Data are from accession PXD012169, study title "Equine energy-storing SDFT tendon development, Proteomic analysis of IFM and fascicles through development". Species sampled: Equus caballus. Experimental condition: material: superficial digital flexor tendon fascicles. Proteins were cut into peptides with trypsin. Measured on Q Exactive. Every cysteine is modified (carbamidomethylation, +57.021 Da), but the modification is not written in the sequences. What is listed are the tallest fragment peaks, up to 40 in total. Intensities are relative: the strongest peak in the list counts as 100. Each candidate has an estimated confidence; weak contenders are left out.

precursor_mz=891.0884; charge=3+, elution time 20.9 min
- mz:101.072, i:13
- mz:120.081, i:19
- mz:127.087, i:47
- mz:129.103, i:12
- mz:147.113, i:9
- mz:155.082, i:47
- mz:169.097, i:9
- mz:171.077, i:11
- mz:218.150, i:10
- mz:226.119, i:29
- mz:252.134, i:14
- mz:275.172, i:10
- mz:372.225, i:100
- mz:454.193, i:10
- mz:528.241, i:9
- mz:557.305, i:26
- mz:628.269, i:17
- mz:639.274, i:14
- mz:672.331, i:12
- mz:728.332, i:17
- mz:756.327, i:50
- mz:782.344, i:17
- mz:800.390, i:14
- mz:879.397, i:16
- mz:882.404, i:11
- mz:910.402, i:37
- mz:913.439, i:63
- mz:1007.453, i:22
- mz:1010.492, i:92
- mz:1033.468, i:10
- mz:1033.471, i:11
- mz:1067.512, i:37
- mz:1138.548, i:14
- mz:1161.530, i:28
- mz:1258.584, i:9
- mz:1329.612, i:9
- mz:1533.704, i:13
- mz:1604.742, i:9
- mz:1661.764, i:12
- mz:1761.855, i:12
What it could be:
1. GAP(ox)GDRGEPGPPGPAGFAGPP(ox)GADGQPGAK: tentative, 55%
Measured neutral mass: 2670.243 Da
Identified fragments:
y4+: 372.225
y11+: 1010.492
y10+: 913.439
b8+: 756.327
int. PG-CO: 127.087
int. PG: 155.082
y12+: 1067.512
b10+: 910.402
int. QP: 226.119
b13+: 1161.530
y6+: 557.305
b11+: 1007.453
Imm-F: 120.081
int. P(ox)GDRGE: 628.269
a8+: 728.332
y13+: 1138.548
y9+: 800.390
int. PGP: 252.134
b17+: 1533.704
a2+: 101.072
b19+: 1661.764
y20+: 1761.855
y7+: 672.331
y1-H2O+: 129.103
int. P(ox)G: 171.077
a10+: 882.404
y2+: 218.150
int. PP(ox)GAD: 454.193
y3+: 275.172
y1+: 147.113
int. PA: 169.097
b18+: 1604.742
b14+: 1258.584
b15+: 1329.612